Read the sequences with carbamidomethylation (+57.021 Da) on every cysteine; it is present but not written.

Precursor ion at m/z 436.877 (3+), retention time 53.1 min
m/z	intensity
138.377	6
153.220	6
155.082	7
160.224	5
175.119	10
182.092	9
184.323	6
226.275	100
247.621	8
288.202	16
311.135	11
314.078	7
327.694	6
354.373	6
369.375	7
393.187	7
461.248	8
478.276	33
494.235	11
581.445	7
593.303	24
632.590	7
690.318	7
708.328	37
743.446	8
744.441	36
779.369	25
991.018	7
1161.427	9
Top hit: QAQTTADDW[+3.9949]LR - 0.90
Formula: C54H85N17O21
Bond coverage: 6 of 10
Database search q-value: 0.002
Source protein: Chloroplast vesicle-inducing protein in plastids 1 (CHLRE_13g583550v5, Q66YD0)
Residues: 100-110
Organism: Chlamydomonas reinhardtii
Neutral mass: 1307.609 Da
Residues the ladder does not order: Q1-T5
Annotation:
y1+	175.119
b2-H2O+	182.092
y2+	288.202
b3-NH3+	311.135
y3-NH3+	461.248
y3+	478.276
y4+	593.303
y5-H2O+	690.318
y5+	708.328
y6+	779.369

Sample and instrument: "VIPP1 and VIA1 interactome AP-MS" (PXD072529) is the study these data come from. The study covers Synechocystis sp. PCC 6803 and Chlamydomonas reinhardtii. The study identifies interaction partners of the chloroplast protein VIA1 and the thylakoid remodelling factor VIPP1, using FLAG and anti-VIPP1 co-immunoprecipitation with mass spectrometry in Chlamydomonas reinhardtii under standard and high light, in wild type and via1 backgrounds, with bead-only or untagged controls. A FLAG IP of a tagged VIA1 ortholog in Synechocystis sp. PCC 6803 tests conservation. Sample conditions: extract: co-immunoprecipitation eluate, in-gel trypsin digest. Cleavage enzyme: trypsin. Fragmentation mode: HCD.